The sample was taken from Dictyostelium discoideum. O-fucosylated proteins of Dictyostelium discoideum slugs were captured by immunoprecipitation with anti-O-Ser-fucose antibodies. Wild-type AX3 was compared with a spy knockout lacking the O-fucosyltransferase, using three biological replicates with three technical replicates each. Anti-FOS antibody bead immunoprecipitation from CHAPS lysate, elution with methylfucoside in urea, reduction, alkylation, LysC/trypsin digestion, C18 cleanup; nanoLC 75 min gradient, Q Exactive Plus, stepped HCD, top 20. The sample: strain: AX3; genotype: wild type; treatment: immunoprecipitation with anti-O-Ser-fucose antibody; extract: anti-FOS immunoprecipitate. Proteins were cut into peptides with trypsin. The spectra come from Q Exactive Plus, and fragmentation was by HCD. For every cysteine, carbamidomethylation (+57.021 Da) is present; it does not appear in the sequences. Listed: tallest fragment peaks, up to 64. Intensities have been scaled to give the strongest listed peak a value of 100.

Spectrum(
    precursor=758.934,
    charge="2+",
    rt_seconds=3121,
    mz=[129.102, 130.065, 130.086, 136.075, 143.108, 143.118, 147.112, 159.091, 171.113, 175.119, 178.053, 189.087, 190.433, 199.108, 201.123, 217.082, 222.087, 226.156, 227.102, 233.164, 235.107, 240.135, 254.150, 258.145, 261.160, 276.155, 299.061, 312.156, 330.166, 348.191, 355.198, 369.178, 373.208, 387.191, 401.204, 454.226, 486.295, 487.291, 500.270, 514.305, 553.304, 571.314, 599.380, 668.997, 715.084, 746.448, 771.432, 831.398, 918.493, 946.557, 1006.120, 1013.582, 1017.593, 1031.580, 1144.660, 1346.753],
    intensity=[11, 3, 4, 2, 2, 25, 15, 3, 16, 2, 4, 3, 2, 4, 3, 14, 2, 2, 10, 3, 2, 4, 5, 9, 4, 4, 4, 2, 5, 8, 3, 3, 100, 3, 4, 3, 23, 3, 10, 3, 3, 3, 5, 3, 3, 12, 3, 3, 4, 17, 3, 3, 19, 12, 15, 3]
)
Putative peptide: AVSELASLFIIPEK
ID confidence: 99%
Alternatives: -
Explained intensity: 88%; Cleavages seen: 11 of 13; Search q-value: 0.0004; Species: Dictyostelium discoideum; Observed mass: 1515.853 Da
Labelled peaks:
373.208,y3
143.118,a2
486.295,y4
1017.593,y9
946.557,y8
171.113,b2
147.112,y1
1144.660,b11
217.082,int(SE)
1031.580,b10
746.448,y6
129.102,y1-H2O
227.102,int(PE)
500.270,b5
258.145,b3
348.191,int(SLF)
330.166,int(SEL)
599.380,y5
130.086,y1-NH3
261.160,int(LF)
240.135,b3-H2O
276.155,y2
918.493,b9
401.204,int(SELA)
199.108,int(PE-CO)
1346.753,y12
571.314,b6
355.198,y3-H2O
771.432,b8
387.191,b4
189.087,int(SE-CO)
369.178,b4-H2O
553.304,b6-H2O
201.123,int(SL)
1013.582,b10-H2O
233.164,int(LF-CO)
312.156,int(SEL-H2O)